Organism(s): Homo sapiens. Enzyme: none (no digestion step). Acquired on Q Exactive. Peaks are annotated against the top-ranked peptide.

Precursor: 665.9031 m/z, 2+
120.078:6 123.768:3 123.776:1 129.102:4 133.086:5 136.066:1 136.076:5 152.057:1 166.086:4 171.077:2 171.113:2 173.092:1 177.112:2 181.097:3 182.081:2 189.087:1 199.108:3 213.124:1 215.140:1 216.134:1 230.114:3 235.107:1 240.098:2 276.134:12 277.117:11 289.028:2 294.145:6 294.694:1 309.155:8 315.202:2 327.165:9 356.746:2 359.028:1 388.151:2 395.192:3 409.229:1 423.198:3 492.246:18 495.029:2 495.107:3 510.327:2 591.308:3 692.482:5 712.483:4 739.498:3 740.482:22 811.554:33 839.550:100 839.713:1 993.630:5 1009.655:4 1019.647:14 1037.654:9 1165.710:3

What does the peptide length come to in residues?
11 residues long.

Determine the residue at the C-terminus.
That is phenylalanine (F).

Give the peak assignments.
166.086 y1 +F; 294.145 y2 +Q; 395.192 y3 +T; 492.246 y4 +P; 591.308 y5 +V; 740.482 b6; 839.550 b7 +V; 1037.654 b9 +PT; 1165.710 b10 +Q; 276.134 y2-H2O; 277.117 y2-NH3; 1019.647 b9-H2O; 510.327 b9-H2O++; 712.483 a6; 811.554 a7; 1009.655 a9; 171.113 internal PT-CO; 181.097 internal PT-H2O; 199.108 internal PT; 230.114 internal TQ; 309.155 internal PTQ-H2O; 327.165 internal PTQ; 692.482 internal PLRILV

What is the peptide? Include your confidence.
  FPLRILVPTQF 0.99

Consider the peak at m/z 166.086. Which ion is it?
The peak at m/z 166.086 is assigned to y1, which represents the last residue (F), charge 1+.